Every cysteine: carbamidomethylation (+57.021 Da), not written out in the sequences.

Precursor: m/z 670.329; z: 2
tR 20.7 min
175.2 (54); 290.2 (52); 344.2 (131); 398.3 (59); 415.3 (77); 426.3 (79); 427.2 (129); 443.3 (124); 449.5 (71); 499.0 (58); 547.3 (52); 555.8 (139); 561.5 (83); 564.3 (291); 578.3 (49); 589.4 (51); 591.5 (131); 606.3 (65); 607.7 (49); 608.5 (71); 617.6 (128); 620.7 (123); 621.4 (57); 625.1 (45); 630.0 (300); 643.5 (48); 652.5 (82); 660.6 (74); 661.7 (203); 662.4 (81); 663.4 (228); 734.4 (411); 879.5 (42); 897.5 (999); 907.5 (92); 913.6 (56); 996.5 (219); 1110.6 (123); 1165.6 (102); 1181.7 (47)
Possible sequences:
1. TGANVYAVHHDR - 0.99
PTMs: none; Elemental formula: C57H86N20O18; Theoretical neutral mass: 1338.6429 Da; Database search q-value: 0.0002; Neutral mass: 1338.643 Da
Assigned peaks:
175.2,y1
290.2,y2
427.2,y3
564.3,y4
663.4,y5
734.4,y6
897.5,y7
449.5,y7 2+
996.5,y8
499.0,y8 2+
1110.6,y9
555.8,y9 2+
1181.7,y10
591.5,y10 2+
344.2,b4
443.3,b5
606.3,b6
913.6,b9
1165.6,b11
879.5,y7-H2O
426.3,b5-NH3
589.4,b6-NH3
415.3,a5
578.3,a6
661.7,precursor-H2O 2+

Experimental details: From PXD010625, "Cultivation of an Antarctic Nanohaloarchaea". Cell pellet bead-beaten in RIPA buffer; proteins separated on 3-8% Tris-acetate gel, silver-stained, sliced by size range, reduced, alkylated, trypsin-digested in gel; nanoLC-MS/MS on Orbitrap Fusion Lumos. Conditions of this sample: run type: fraction series; organism: Candidatus Nanohaloarchaeum antarcticus with Halorubrum lacusprofundi (enrichment co-culture); material: cells (whole cell protein extract); extract: SDS-PAGE gel slice, in-gel trypsin digest; fraction: gel slice 52-95 kDa. The protein sample was treated with trypsin for digestion. Instrument used: Orbitrap Fusion Lumos. The fragment scans are low resolution (about ±0.5 m/z).